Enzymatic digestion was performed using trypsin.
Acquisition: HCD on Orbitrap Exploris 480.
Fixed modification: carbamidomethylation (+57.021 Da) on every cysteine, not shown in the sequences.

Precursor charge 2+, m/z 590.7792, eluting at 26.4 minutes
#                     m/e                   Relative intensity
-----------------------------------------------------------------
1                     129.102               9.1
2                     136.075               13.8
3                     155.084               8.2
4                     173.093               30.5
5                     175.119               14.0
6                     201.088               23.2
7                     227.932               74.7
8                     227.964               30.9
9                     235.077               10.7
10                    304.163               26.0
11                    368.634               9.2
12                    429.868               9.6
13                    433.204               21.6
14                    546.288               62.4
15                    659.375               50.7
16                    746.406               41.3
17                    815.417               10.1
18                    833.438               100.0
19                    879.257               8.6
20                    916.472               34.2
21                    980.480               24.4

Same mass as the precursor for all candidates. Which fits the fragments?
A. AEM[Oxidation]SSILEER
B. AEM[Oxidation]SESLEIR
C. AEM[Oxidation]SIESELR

A, AEM[Oxidation]SSILEER. Ion types: b and y; matched: 9 for A, 5 for B and 5 for C.

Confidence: very high
Peak assignments: 175.119 = y1, 304.163 = y2, 433.204 = y3, 546.288 = y4, 659.375 = y5, 746.406 = y6, 833.438 = y7, 980.480 = y8, 201.088 = b2, 916.472 = y8-CH4SO, 173.093 = a2, 235.077 = internal M[Oxidation]S